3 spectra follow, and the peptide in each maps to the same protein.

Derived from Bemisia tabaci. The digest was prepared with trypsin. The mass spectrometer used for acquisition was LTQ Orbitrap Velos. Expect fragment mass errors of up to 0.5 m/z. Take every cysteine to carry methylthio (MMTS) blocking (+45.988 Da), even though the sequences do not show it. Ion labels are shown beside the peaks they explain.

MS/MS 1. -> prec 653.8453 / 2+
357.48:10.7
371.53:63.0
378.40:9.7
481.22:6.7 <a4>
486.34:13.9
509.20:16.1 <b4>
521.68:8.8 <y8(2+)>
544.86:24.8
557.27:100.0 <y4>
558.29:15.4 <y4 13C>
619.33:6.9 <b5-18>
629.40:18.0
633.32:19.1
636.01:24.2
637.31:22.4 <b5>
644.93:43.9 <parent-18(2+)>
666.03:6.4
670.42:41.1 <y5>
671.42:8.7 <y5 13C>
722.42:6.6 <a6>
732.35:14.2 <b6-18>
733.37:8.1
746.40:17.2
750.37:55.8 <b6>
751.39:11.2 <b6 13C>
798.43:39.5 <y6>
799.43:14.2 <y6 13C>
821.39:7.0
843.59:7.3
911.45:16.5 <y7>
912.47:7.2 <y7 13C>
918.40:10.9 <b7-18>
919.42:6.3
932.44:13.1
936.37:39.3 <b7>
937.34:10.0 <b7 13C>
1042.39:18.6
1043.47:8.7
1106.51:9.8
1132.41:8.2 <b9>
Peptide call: YTMLQIWPVR
Confidence: 90%
Could also be: none found

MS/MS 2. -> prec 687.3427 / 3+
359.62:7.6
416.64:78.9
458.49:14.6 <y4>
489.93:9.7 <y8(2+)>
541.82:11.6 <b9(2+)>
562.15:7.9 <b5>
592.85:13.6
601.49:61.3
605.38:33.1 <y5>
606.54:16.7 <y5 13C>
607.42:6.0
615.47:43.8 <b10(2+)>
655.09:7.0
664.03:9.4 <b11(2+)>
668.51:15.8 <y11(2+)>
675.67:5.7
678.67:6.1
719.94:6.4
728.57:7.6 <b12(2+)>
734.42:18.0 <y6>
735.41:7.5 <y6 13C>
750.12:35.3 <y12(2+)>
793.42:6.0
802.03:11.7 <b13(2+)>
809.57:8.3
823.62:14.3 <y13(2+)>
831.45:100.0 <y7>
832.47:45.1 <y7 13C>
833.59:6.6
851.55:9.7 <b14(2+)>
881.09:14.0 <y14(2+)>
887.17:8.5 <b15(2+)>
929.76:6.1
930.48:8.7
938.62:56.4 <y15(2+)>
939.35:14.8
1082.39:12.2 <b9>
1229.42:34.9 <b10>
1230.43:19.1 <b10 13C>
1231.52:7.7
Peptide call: ALDDFYDKNFPEFVALR
Confidence: 99%
Could also be: none found

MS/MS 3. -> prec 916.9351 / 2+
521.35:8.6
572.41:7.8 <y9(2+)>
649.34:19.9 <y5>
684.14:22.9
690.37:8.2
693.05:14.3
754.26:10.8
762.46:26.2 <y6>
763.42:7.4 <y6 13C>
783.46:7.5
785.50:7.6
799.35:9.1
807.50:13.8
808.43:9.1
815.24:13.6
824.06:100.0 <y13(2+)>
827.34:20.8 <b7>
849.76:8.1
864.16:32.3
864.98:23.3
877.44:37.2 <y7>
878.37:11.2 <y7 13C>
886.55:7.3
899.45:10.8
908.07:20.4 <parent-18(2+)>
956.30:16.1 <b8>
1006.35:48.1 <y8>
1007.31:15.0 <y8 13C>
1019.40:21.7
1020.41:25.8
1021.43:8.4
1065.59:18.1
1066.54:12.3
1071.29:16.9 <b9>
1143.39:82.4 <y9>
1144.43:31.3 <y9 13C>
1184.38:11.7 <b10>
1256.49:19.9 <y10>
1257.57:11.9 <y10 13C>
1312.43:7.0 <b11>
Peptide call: ADFDQLHEDIQQAFR
Confidence: 99%
Could also be: none found

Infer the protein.
H(+)-transporting two-sector ATPase (BEMITA_LOCUS5274, A0A7S5HGG1).

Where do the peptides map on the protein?
YTMLQIWPVR (200-209), ALDDFYDKNFPEFVALR (457-473), ADFDQLHEDIQQAFR (596-610).

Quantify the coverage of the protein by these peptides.
7% of the protein: 42 of 614 residues.